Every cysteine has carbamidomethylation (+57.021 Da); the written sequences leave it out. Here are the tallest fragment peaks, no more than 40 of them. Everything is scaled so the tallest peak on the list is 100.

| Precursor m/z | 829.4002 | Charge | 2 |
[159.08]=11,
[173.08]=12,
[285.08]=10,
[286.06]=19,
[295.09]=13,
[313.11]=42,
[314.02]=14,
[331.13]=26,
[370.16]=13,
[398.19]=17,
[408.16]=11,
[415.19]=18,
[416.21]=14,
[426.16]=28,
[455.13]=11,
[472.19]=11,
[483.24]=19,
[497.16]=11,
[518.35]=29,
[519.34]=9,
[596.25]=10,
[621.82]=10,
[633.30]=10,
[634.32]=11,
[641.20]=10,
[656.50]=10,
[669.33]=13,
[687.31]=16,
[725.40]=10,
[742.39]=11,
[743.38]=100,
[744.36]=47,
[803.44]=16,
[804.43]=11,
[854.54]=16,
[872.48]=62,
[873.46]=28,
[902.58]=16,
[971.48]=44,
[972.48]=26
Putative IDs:
* GDGTIGWVEPQRGGTAG (0.90)
Modifications: none
Chemical formula: C70H108N22O25
Calculated monoisotopic mass: 1656.7856 Da
Backbone bonds with an ion: 6 of 16
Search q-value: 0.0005
Protein match: Ribosome hibernation promoting factor (raiA, A0A7Y7UQ84)
Neutral mass: 1656.786 Da
Marked peaks: 159.08 imm W; 173.08 b2; 313.11 b4-H2O; 331.13 b4; 426.16 b5-H2O; 483.24 b6-H2O; 518.35 y6; 519.34 y6 isotope; 669.33 b7-H2O; 687.31 b7; 725.40 y8-H2O; 743.38 y8; 744.36 y8 isotope; 872.48 y9; 873.46 y9 isotope; 971.48 y10; 972.48 y10 isotope

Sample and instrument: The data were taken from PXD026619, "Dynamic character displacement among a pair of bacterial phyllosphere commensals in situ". The study's record names Rhizobium sp. Leaf68 and Sphingomonas sp. Leaf257. Digest: trypsin. Data were collected with HCD fragmentation on Orbitrap Fusion. Low-resolution MS/MS; allow 0.5 m/z on fragment masses.